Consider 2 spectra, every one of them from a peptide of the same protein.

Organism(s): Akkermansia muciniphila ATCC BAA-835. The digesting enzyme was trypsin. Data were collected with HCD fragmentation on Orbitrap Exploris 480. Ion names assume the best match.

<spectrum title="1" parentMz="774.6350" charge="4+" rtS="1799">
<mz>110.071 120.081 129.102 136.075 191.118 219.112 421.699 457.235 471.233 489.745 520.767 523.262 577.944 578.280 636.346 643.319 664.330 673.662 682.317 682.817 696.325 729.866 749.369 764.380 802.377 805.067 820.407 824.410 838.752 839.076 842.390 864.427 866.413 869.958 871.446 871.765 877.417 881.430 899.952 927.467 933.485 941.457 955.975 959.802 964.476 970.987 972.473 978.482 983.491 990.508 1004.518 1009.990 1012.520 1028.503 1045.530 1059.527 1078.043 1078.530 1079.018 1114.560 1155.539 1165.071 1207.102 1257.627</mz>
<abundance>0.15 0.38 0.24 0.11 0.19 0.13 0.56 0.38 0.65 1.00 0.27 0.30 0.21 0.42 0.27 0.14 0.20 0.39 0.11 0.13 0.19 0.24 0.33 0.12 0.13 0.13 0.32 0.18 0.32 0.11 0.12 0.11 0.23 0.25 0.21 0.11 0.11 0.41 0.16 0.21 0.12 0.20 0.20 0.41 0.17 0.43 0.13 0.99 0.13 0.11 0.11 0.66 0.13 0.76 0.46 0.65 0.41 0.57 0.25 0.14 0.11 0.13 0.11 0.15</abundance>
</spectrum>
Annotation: 110.071 (imm. H) | 120.081 (imm. F) | 136.075 (imm. Y) | 191.118 (a2) | 219.112 (b2) | 421.699 (b7 2+) | 471.233 (b8 2+) | 489.745 (y9 2+) | 520.767 (b9 2+) | 523.262 (y4) | 578.280 (b10 2+) | 636.346 (y5) | 673.662 (b17 3+) | 696.325 (b6-NH3) | 749.369 (y6-H2O) | 824.410 (y7) | 842.390 (b7) | 864.427 (b15 2+) | 869.958 (y15 2+) | 881.430 (y8) | 927.467 (y16 2+) | 941.457 (b8) | 959.802 (y25 3+) | 970.987 (y17 2+) | 978.482 (y9) | 983.491 (y26 3+) | 1009.990 (b17 2+) | 1028.503 (y18 2+) | 1059.527 (b18 2+) | 1078.043 (y19 2+) | 1165.071 (b21 2+)
First choice: FASHRNEVVDSDTLRYQVPGGMLSNFR - almost certain

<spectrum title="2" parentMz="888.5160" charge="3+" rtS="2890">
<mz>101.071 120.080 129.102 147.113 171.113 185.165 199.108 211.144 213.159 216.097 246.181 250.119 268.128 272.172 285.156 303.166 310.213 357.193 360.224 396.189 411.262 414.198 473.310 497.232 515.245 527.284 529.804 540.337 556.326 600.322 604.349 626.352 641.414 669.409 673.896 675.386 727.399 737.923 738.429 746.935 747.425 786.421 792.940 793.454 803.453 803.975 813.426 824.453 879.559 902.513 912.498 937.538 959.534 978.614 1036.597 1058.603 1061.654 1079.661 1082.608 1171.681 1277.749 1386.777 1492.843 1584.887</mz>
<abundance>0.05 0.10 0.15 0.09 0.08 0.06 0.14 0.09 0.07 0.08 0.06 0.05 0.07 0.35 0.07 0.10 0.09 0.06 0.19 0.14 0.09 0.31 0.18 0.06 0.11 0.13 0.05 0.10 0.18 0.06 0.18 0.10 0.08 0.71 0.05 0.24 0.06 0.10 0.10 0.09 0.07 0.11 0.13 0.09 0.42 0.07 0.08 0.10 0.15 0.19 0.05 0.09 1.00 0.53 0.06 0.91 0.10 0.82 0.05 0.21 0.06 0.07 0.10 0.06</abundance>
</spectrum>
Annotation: 101.071 (imm. Q) | 129.102 (y1-H2O) | 147.113 (y1) | 171.113 (int(LG)) | 185.165 (int(LV-CO)) | 199.108 (int(TP)) | 211.144 (int(IP)) | 213.159 (int(LV)) | 216.097 (int(SQ)) | 246.181 (y2) | 285.156 (int(GVQ)) | 310.213 (int(PLV)) | 357.193 (int(LGW)) | 360.224 (y3) | 411.262 (int(PLVT)) | 414.198 (int(PTSQ)) | 473.310 (y4) | 527.284 (int(PTSQI)) | 529.804 (y10 2+) | 540.337 (b10 2+) | 556.326 (b5) | 604.349 (y5) | 626.352 (int(PTSQIV)) | 641.414 (a6) | 669.409 (b6) | 673.896 (b13-H2O 2+) | 675.386 (y6) | 737.923 (b14-H2O 2+) | 738.429 (b14-H2O 2+ M+1) | 746.935 (b14 2+) | 786.421 (y7-NH3) | 792.940 (y15 2+) | 902.513 (y8) | 959.534 (y9) | 978.614 (b9) | 1058.603 (y10) | 1061.654 (b10-H2O) | 1079.661 (b10) | 1171.681 (y11) | 1386.777 (y13) | 1492.843 (b14) | 1584.887 (y15)
First choice: KALGWIPLVTPTSQIVGVQAMLNVK - almost certain

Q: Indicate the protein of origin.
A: Methylmalonyl-CoA carboxytransferase (Amuc_2034, B2UP73).

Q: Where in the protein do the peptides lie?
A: FASHRNEVVDSDTLRYQVPGGMLSNFR (280-306), KALGWIPLVTPTSQIVGVQAMLNVK (330-354).

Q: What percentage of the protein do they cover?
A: 52 of 507 residues, which is 10%.